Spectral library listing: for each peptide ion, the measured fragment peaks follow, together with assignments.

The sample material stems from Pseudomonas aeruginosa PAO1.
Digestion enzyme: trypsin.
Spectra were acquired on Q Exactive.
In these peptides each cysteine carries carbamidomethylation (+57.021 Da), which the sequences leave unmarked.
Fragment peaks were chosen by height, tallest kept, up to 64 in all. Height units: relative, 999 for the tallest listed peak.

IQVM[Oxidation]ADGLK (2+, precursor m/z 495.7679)
m=159.091 h=293
m=166.086 h=68
m=175.119 h=85
m=183.113 h=82
m=200.139 h=81
m=208.096 h=221
m=214.154 h=56 [a2]
m=218.150 h=82
m=225.123 h=138 [b2-NH3]
m=242.149 h=566 [b2]
m=317.218 h=657 [y3]
m=358.141 h=122
m=398.716 h=137
m=417.217 h=138
m=430.220 h=253 [y8-H2O^2]
m=432.244 h=102 [y4]
m=477.825 h=394
m=478.752 h=112
m=478.819 h=75
m=482.235 h=122
m=488.255 h=232 [b4]
m=489.266 h=79
m=503.281 h=242 [y5]
m=539.277 h=93
m=546.761 h=73
m=586.319 h=269 [y6-CH4SO]
m=650.314 h=320 [y6]
m=685.388 h=999 [y7-CH4SO]
m=690.325 h=96
m=749.386 h=601 [y7]
m=796.420 h=257
m=813.441 h=113 [y8-CH4SO]
Certainty: 0.99

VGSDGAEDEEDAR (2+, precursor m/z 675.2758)
m=157.097 h=269 [b2]
m=175.120 h=116 [y1]
m=188.698 h=103
m=206.486 h=117
m=242.078 h=131 [internal-GSD-H2O]
m=246.156 h=999 [y2]
m=260.089 h=237 [internal-GSD]
m=482.677 h=214
m=490.230 h=248 [y4]
m=619.271 h=234 [y5]
m=734.299 h=737 [y6]
m=863.336 h=908 [y7]
m=991.406 h=729 [y9]
m=992.396 h=280
m=1106.433 h=269 [y10]
m=1193.489 h=245
m=1250.483 h=440 [y12]
Certainty: 0.99